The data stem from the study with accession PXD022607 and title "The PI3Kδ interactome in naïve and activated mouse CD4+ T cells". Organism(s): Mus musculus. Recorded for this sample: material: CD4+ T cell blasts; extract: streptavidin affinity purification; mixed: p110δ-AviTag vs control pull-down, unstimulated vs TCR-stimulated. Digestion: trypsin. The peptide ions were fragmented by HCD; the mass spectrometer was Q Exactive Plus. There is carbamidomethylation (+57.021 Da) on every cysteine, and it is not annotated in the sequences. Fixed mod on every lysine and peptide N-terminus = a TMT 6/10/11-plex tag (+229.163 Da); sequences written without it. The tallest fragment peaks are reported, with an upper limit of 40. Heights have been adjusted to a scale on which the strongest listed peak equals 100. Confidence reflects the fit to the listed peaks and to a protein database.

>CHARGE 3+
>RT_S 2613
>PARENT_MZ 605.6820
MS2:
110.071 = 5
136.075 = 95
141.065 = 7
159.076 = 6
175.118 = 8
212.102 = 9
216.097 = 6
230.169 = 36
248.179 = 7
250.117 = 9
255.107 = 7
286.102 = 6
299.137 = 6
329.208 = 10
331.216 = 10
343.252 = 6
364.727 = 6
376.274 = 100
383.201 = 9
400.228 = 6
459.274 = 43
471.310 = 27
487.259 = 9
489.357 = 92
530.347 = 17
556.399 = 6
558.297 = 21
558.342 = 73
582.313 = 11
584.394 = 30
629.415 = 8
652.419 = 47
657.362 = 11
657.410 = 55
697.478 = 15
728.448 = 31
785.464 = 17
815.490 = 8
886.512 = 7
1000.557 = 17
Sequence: IQIISTDSAVASPQR
Estimated confidence: 0.90
Modifications: only the fixed ones
Elemental formula: C75[13C]4H136N21[15N]O26
Matched intensity: 21%
Bond coverage: 9 of 14
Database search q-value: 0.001
Precursor neutral mass: 1814.024 Da
Order taken from the database: S5-A9, P13-Q14
Peaks accounted for: y1 at 175.118; intact tag at 230.169; b1 at 343.252; y3-NH3 at 383.201; y3 at 400.228; b2 at 471.310; y4 at 487.259; a3 at 556.399; y5 at 558.297; b3 at 584.394; y6 at 657.362; b4 at 697.478